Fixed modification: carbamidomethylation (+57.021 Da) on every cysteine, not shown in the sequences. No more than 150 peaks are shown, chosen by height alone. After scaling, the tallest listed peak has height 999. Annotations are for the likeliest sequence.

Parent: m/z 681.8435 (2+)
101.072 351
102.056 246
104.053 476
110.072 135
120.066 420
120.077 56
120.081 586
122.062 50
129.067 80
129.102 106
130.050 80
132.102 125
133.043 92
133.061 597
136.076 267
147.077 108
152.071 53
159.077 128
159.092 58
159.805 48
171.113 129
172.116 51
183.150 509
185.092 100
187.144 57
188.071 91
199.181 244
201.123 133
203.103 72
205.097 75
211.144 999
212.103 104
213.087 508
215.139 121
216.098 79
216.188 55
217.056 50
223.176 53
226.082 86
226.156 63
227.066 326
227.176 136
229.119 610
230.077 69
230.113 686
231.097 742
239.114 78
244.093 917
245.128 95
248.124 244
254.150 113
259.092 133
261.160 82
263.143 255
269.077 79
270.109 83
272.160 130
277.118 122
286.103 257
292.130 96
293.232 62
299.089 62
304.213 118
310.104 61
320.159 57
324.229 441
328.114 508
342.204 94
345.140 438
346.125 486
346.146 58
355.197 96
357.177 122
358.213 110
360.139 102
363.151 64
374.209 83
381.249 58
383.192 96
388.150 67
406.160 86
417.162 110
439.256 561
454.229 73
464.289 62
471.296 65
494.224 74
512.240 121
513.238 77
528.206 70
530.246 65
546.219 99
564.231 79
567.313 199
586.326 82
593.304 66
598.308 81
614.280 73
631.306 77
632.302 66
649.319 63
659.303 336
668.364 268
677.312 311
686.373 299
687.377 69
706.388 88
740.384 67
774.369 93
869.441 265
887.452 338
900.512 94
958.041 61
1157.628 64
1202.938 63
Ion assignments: 231.097: y2-NH3+ | 230.113: y2-H2O+ | 120.081: immonium F | 439.256: internal PLID | 346.125: y3-NH3+ | 324.229: internal PLI | 345.140: y3-H2O+ | 120.066: y1+ | 101.072: immonium Q | 887.452: b8+ | 659.303: b6-H2O+ | 677.312: b6+ | 686.373: y6+ | 668.364: y6-H2O+ | 869.441: b8-H2O+ | 102.056: y1-H2O+ | 248.124: y2+ | 567.313: internal PLIDQ | 272.160: b3+ | 171.113: b2+ | 357.177: internal IDQ | 512.240: b5-H2O+ | 254.150: b3-H2O+ | 417.162: internal GTEE | 358.213: internal FPL | 360.139: internal TEE | 383.192: b4-H2O+ | 342.204: internal LID | 774.369: b7+ | 406.160: internal EEF | 687.377: y6+ isotope | 388.150: internal EEF-H2O | 530.246: b5+ | 471.296: internal FPLI | 363.151: y3+ | 649.319: a6+ | 346.146: y3-H2O+ isotope
Match: LGTEEFPLIDQT
Conf.: secure
Lower-ranked matches: nothing close
Formula: C61H95N13O22
Calculated monoisotopic mass: 1361.6715 Da
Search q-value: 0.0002
Organism: Homo sapiens
Cleavage: one end was not made by the enzyme
Stretches of unproven order: L1-G2

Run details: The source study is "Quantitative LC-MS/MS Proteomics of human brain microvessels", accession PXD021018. This one is from Homo sapiens. Conditions of this sample: material: brain microvessels; extract: tryptic peptides (FASP). Peptides were produced with trypsin as the protease. Spectra were acquired by HCD fragmentation; the instrument was Q Exactive HF.